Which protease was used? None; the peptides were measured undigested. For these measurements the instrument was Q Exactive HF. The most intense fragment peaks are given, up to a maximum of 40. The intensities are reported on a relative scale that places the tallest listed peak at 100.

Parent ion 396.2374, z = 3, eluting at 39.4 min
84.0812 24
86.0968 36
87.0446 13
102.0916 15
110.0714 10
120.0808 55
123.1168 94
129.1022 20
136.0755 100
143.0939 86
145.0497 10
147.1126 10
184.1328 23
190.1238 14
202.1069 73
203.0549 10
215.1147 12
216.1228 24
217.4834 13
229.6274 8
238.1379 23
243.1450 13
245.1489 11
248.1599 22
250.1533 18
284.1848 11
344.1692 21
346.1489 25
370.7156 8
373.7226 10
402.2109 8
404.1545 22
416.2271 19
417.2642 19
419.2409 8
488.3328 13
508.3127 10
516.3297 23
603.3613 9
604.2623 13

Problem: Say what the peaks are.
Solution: 84.0812 is Imm-K-NH3; 86.0968 is Imm-L/I; 120.0808 is Imm-F; 129.1022 is y1-H2O; 136.0755 is Imm-Y; 147.1126 is y1; 248.1599 is y2; 250.1533 is b4-NH3 2+; 417.2642 is b3; 488.3328 is a4; 508.3127 is y4; 516.3297 is b4

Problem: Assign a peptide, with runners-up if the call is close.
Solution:
#1 RIFVYFITK - 99%

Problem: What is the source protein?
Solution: E3 ubiquitin-protein ligase RNF213 (RNF213, Q63HN8), residues 3411 to 3419.

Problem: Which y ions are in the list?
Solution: y1, y2 and y4.

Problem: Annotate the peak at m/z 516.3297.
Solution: The m/z 516.3297 peak is b4, meaning the first 4 residues (RIFV), charge 1+.